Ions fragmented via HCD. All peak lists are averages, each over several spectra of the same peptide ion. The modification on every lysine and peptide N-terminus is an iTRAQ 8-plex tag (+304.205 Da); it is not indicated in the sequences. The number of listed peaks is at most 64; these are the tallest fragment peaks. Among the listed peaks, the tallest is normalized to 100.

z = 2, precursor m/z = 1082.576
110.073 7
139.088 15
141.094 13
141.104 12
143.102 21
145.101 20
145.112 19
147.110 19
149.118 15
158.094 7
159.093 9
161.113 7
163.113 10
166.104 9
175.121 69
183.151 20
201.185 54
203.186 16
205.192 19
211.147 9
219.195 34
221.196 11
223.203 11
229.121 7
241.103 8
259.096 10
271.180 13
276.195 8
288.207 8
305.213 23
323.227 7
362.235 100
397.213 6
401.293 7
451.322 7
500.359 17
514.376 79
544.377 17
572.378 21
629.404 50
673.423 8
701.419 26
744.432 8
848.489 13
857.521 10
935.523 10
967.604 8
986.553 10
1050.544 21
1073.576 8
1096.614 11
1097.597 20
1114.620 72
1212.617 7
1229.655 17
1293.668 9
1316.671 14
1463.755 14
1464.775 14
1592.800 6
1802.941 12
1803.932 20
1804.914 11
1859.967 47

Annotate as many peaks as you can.
y1 175.121
y2 288.207
y3 401.293
y4 514.376
y5 629.404
y6 744.432
y7 857.521
y8 986.553
y9 1114.620
y10 1229.655
y11 1316.671
y12 1463.755
y13 1592.800
y15 1802.941
b1 362.235
b3 572.378
b4 701.419
b5 848.489
b6 935.523
b7 1050.544
y1-NH3 158.094
y2-NH3 271.180
y9-H2O 1096.614
y9-NH3 1097.597
y10-NH3 1212.617
b14-NH3 1859.967
a3 544.377
a4 673.423
parent-H2O++ 1073.576
internal PI-CO 183.151
internal PI 211.147
internal LD 229.121
intact tag 305.213
y12 M+1 1464.775
y15 M+1 1803.932
y15 M+2 1804.914

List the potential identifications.
GPIEFSN(deam)QELDDLIIR (almost certain)

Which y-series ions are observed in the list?
y1, y2, y3, y4, y5, y6, y7, y8, y9, y10, y11, y12, y13 and y15.

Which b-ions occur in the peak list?
b1, b3, b4, b5, b6 and b7.

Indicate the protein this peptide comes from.
Glutamate--tRNA ligase (gltX, P04805), residues 158 to 173.

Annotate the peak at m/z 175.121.
The peak at m/z 175.121 is y1: the last residue (R), charge 1+.